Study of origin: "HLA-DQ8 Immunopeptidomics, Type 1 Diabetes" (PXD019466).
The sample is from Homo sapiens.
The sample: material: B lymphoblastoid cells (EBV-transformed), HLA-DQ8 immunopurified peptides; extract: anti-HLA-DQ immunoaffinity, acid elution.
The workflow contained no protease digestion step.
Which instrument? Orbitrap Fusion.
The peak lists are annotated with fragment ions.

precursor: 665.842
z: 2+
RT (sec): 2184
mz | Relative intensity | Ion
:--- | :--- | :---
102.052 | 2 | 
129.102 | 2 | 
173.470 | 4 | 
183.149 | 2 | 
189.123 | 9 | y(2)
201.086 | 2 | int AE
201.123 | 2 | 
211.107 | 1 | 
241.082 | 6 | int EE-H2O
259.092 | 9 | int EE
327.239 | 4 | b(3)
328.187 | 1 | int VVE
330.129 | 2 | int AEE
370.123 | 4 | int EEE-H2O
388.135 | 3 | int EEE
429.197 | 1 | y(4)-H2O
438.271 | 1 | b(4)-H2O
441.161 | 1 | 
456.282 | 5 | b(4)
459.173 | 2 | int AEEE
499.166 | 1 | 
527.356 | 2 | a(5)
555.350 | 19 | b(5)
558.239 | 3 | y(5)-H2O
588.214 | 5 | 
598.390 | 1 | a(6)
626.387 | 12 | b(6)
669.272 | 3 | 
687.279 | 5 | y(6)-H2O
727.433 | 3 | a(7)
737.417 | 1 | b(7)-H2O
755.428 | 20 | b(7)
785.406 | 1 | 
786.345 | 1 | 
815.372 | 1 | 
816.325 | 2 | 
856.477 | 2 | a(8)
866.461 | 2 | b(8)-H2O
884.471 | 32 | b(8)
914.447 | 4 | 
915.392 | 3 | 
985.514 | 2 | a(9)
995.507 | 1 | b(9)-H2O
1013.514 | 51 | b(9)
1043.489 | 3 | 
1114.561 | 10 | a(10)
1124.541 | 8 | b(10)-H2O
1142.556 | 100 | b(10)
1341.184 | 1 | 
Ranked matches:
  KVVEVAEEEEVA - 0.99
Mods: none
Chemical formula: C57H95N13O23
Calculated mass: 1329.6664 Da
Matched intensity: 89%
Protein: Amyloid-beta precursor protein (APP, P05067)
Location: 224-235
Species: Homo sapiens
Neutral mass: 1329.669 Da
Residues the ladder does not order: K1-V3, V11-A12